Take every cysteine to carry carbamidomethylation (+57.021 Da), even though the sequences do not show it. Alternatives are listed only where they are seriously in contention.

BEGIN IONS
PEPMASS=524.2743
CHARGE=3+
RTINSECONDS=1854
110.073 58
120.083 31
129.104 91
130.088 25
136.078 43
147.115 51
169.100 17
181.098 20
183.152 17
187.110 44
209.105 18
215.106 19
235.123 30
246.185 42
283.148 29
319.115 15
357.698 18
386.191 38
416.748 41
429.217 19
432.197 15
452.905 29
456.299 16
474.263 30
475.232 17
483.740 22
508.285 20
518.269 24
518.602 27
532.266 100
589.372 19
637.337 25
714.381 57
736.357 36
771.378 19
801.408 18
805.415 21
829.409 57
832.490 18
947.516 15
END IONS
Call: no peptide assigned
Measured neutral mass: 1569.801 Da

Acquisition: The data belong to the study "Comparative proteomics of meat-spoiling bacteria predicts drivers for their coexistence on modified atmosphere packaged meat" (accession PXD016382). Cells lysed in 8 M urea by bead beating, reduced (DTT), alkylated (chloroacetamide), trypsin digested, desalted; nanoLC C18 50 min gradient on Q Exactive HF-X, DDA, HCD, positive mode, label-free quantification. The sample was digested using trypsin. Instrument: Q Exactive HF-X (fragmentation by HCD).